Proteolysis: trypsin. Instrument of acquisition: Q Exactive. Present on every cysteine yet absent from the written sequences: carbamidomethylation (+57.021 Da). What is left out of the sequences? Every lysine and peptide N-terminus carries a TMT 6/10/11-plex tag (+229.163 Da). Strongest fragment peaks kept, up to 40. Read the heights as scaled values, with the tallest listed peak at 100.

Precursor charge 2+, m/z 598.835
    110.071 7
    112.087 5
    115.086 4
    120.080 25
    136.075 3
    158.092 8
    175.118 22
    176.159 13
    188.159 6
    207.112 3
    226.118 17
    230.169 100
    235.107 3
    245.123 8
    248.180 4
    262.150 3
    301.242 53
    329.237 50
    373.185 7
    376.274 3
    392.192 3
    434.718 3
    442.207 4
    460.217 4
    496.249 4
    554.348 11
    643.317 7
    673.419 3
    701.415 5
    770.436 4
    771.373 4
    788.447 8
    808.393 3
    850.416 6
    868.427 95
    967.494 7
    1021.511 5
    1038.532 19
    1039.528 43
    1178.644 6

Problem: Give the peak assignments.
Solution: 175.118 (y1), 262.150 (y2), 496.249 (y4), 643.317 (y5), 771.373 (y6), 868.427 (y7), 434.718 (y7^2+), 329.237 (b1), 554.348 (b3), 701.415 (b4), 788.447 (b5), 158.092 (y1-NH3), 245.123 (y2-NH3), 392.192 (y3-NH3), 850.416 (y7-H2O), 770.436 (b5-H2O), 301.242 (a1), 673.419 (a4), 207.112 (internal FS-CO), 226.118 (internal PQ), 235.107 (internal FS), 373.185 (internal PQF), 460.217 (internal PQFS), 112.087 (immonium R-NH3), 120.080 (immonium F), 230.169 (cleaved tag)

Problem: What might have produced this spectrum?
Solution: VPQFSFSR, high

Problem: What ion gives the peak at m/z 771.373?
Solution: m/z 771.373 is labelled y6, which refers to the last 6 residues (QFSFSR), charge 1+.

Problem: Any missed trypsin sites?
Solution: Zero missed sites.

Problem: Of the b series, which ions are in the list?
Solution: b1, b3, b4 and b5.